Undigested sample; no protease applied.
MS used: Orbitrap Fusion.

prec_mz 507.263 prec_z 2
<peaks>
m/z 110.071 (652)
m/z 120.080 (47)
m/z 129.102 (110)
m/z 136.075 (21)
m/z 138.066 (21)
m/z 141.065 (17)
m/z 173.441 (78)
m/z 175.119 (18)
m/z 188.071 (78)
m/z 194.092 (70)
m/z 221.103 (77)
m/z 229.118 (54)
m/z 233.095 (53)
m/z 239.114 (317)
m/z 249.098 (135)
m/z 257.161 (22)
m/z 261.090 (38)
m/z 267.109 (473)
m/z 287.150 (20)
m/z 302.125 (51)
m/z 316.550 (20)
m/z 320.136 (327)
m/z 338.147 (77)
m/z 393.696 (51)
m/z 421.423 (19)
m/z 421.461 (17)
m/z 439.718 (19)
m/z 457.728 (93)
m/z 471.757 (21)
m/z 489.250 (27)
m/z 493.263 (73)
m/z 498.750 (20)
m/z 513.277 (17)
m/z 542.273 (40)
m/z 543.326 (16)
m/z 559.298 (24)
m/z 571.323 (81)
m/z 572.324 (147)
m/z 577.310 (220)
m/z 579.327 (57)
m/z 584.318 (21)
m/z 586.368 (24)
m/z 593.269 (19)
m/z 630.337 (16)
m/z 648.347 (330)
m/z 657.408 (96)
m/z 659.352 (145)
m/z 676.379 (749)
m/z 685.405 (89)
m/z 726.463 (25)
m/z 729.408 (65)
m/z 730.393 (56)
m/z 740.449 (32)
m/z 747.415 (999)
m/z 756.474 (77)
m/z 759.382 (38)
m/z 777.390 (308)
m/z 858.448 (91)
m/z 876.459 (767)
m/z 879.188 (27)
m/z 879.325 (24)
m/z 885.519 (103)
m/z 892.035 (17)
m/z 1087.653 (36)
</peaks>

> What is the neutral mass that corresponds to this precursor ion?
Neutral mass = 2 × (m/z − 1.00728) = 1012.511 Da.

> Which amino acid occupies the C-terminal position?
That is valine (V).

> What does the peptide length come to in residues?
It has 9 residues.

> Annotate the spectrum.
y5 579.327
y6 +P 676.379
y7 +A 747.415
y8 +E 876.459
b2 +HE 267.109
b3 +A 338.147
b6 +PGT 593.269
y2-NH3 257.161
y6-NH3 659.352
y7-H2O 729.408
y7-NH3 730.393
y8-H2O 858.448
b2-H2O 249.098
b3-H2O 320.136
b8-H2O^2 439.718
a2 239.114
prec-NH3^2 498.750
PGTFR internal 559.298
imm H 110.071
imm F 120.080

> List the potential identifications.
HEAPGTFRV
Conf.: near certain

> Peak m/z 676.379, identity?
You are looking at y6 at m/z 676.379, which corresponds to the last 6 residues (PGTFRV), charge 1+.

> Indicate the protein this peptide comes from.
E3 ubiquitin-protein ligase DTX3L (DTX3L, Q8TDB6), residues 48 to 56.